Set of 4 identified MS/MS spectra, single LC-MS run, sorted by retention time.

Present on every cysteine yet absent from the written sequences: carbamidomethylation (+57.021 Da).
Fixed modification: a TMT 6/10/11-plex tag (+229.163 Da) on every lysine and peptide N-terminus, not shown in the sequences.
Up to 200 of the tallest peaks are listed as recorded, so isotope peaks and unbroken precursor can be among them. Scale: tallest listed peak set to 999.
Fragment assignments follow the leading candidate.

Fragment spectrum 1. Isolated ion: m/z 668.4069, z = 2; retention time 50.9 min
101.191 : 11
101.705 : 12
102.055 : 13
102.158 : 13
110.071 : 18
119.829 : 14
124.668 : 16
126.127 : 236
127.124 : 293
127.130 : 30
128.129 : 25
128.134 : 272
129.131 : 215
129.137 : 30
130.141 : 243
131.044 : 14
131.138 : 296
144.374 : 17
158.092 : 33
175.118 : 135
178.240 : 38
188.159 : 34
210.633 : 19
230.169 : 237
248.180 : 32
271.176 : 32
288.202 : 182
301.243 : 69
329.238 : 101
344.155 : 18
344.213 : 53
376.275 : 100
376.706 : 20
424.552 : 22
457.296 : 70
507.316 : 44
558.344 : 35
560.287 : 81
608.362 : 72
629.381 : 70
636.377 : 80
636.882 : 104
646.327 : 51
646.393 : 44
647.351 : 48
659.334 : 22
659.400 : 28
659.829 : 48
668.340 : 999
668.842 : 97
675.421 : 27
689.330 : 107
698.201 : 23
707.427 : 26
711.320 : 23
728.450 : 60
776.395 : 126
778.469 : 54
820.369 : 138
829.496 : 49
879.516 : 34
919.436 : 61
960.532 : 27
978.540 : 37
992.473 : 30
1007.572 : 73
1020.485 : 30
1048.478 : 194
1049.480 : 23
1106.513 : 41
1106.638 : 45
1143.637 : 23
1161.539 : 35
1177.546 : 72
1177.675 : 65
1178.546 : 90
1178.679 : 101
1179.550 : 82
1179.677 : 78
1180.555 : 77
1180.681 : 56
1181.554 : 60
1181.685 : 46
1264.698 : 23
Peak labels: 376.275 y1 +K, 507.316 y2 +M, 608.362 y3 +T, 707.427 y4 +V, 778.469 y5 +A, 879.516 y6 +T, 1007.572 y7 +Q, 329.238 b1 +V, 457.296 b2 +Q, 558.344 b3 +T, 629.381 b4 +A, 728.450 b5 +V, 829.496 b6 +T, 960.532 b7 +M, 301.243 a1, 659.400 precursor-H2O(2+), 230.169 intact tag, 126.127 reporter ion, 127.124 reporter ion, 127.130 reporter ion, 128.129 reporter ion, 128.134 reporter ion, 129.131 reporter ion, 129.137 reporter ion, 130.141 reporter ion, 131.138 reporter ion
Plausible peptides:
#1 VQTAVTMK 99%
Molecular formula: C53[13C]8H108N12[15N]2O16S; Precursor mass error: -0.4 ppm; Cleavages seen: 7 of 7; Protein: Chromatin-modifying protein 1a (CHMP1A, A0ABI7VQ82); Protein's organism: Felis catus
Probable second peptide in the scan: NTDEMVELR, 2+, precursor 668.34. Ions: 175.118 y1, 288.202 y2, 560.287 b3, 647.351 y5, 689.330 b4, 776.395 y6, 820.369 b5, 919.436 b6, 992.473 y8, 1048.478 b7

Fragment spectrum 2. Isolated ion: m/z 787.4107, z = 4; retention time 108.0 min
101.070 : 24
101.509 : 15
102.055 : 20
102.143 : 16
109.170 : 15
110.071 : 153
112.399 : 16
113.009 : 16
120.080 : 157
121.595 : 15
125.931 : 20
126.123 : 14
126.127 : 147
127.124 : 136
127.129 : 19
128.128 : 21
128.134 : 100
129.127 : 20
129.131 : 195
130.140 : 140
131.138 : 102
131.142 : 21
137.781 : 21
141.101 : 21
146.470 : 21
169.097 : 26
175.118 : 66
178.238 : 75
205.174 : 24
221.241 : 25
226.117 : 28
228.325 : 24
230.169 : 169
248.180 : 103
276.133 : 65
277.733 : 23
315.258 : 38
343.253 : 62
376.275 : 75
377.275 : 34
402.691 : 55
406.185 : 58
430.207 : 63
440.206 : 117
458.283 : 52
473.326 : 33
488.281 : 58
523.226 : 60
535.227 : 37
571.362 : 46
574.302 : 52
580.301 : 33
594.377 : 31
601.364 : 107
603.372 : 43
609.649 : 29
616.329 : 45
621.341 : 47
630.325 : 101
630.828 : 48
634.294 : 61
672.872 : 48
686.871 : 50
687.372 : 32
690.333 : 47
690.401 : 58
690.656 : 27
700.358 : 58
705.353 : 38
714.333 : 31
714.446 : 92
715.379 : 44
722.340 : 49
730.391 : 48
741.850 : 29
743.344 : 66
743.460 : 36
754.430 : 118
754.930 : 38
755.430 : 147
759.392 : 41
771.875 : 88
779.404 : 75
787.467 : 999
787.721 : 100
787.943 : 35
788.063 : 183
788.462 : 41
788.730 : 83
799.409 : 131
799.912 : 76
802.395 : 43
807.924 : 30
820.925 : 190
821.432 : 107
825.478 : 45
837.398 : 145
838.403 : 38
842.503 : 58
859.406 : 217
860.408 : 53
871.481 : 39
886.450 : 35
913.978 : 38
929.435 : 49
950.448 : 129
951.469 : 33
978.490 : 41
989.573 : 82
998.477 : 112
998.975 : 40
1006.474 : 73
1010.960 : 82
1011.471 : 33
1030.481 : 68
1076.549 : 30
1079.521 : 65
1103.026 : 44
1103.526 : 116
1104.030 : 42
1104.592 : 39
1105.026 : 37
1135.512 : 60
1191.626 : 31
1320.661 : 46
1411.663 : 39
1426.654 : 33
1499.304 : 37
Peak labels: 175.118 y1 +R, 488.281 y4 +EIA, 601.364 y5 +L, 714.446 y6 +L, 842.503 y7 +Q, 989.573 y8 +F, 1104.592 y9 +D, 1191.626 y10 +S, 1320.661 y11 +E, 759.392 y20(3+), 343.253 b1 +I, 571.362 b3 +VE, 871.481 b5 +YH, 630.325 b8(2+) +HNH, 686.871 b9(2+) +I, 715.379 b10(2+) +G, 779.404 b11(2+) +Q, 913.978 b14(2+) +TPA, 609.649 b14(3+), 978.490 b15(2+) +E, 1079.521 b17(2+) +SD, 825.478 y7-NH3, 820.925 b12-H2O(2+), 315.258 a1, 101.070 Imm-Q, 102.055 Imm-E, 110.071 Imm-H, 120.080 Imm-F, 230.169 intact tag, 126.123 reporter ion, 126.127 reporter ion, 127.124 reporter ion, 127.129 reporter ion, 128.128 reporter ion, 128.134 reporter ion, 129.127 reporter ion, 129.131 reporter ion, 130.140 reporter ion, 131.138 reporter ion, 131.142 reporter ion, 630.828 b8(2+) 13C, 687.372 b9(2+) 13C, 821.432 b12-H2O(2+) 13C
Plausible peptides:
#1 IVEYHHNHIGQTPAESDFQLLEIAR 99%
Molecular formula: C138[13C]4H217N38[15N]O42; Precursor mass error: -0.3 ppm; Cleavages seen: 16 of 24; Protein: FERM, ARHGEF and pleckstrin domain-containing protein 1 (FARP1, A0ABI7YJ78); Protein's organism: Felis catus

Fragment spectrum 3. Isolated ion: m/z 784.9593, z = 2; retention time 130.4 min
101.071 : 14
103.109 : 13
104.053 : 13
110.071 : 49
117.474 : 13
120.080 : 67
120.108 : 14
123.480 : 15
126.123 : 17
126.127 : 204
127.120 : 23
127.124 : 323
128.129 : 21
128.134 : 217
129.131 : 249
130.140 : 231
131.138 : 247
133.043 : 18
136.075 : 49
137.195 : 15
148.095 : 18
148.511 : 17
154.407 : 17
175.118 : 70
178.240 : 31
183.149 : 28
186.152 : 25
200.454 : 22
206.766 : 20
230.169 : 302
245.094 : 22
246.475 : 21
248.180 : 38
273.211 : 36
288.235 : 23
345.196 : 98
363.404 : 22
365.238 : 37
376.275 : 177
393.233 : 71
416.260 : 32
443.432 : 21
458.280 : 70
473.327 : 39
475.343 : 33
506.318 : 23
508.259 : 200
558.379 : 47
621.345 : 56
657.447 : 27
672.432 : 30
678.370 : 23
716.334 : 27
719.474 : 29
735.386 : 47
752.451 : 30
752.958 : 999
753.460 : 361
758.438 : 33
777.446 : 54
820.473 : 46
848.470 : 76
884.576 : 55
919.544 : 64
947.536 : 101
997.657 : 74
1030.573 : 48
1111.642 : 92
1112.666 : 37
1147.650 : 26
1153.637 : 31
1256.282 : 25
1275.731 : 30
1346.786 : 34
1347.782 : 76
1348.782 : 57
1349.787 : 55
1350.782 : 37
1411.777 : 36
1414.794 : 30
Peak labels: 376.275 y1 +K, 475.343 y2 +V, 393.233 b1 +Y, 508.259 b2 +D, 621.345 b3 +L, 678.370 b4 +G, 735.386 b5 +G, 848.470 b6 +L, 947.536 b7 +V, 558.379 y3-CH4SO, 657.447 y4-CH4SO, 884.576 y7-CH4SO, 997.657 y8-CH4SO, 1030.573 b8-CH4SO, 365.238 a1, 820.473 a6, 919.544 a7, 752.958 precursor-CH4SO(2+), 104.053 Imm-M, 136.075 Imm-Y, 230.169 intact tag, 126.123 reporter ion, 126.127 reporter ion, 127.120 reporter ion, 127.124 reporter ion, 128.129 reporter ion, 128.134 reporter ion, 129.131 reporter ion, 130.140 reporter ion, 131.138 reporter ion, 753.460 precursor-CH4SO(2+) 13C
Plausible peptides:
#1 YDLGGLVM[Oxidation]VK 99%
Molecular formula: C66[13C]8H123N13[15N]2O19S; Precursor mass error: -0.6 ppm; Cleavages seen: 9 of 9; Protein: Nicotinate-nucleotide pyrophosphorylase [carboxylating] (QPRT, A0ABI8AAB2); Protein's organism: Felis catus

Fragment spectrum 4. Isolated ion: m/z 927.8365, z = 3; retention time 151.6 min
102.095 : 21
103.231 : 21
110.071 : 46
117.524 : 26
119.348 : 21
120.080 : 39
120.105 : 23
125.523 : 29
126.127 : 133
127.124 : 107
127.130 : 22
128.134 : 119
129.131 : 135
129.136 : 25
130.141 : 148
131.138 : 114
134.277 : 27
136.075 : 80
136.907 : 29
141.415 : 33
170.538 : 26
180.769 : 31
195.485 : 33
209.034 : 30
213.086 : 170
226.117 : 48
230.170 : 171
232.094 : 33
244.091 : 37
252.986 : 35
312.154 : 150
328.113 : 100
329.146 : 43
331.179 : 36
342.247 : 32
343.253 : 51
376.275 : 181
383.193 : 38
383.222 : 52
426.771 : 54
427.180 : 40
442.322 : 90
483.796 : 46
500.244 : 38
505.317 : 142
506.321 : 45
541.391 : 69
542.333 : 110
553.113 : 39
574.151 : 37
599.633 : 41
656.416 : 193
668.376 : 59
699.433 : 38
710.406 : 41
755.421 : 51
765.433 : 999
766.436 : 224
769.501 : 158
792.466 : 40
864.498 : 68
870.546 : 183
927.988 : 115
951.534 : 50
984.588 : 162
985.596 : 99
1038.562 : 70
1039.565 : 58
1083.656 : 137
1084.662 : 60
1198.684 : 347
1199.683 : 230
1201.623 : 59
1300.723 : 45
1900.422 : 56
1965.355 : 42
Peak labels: 376.275 y1 +K, 505.317 y2 +E, 668.376 y3 +Y, 765.433 y4 +P, 383.222 y4(2+), 864.498 y5 +V, 951.534 y6 +S, 1038.562 y7 +S, 1201.623 y8 +Y, 343.253 b1 +L, 442.322 b2 +V, 541.391 b3 +V, 656.416 b4 +D, 769.501 b5 +L, 870.546 b6 +T, 984.588 b7 +N, 1083.656 b8 +V, 1198.684 b9 +D, 213.086 int DP, 312.154 int VDP, 328.113 int DPD, 329.146 int NVD, 383.193 int PDVA, 427.180 int VDPD, 136.075 Imm-Y, 230.170 intact tag, 126.127 reporter ion, 127.124 reporter ion, 127.130 reporter ion, 128.134 reporter ion, 129.131 reporter ion, 129.136 reporter ion, 130.141 reporter ion, 131.138 reporter ion, 506.321 y2 13C, 766.436 y4 13C, 985.596 b7 13C, 1039.565 y7 13C, 1084.662 b8 13C, 1199.683 b9 13C
Plausible peptides:
#1 LVVDLTNVDPDVAYSSVPYEK 99%
Molecular formula: C121[13C]8H203N25[15N]2O40; Precursor mass error: -0.5 ppm; Cleavages seen: 17 of 20; Protein: Leukotriene A(4) hydrolase (LTA4H, A0ABI7XWI5); Protein's organism: Felis catus

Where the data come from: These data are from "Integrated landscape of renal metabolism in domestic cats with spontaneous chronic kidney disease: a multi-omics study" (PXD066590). The analysed material came from Felis catus. The sample: material: kidney cortex. The protease here was trypsin. The instrument in this experiment was Orbitrap Fusion Lumos.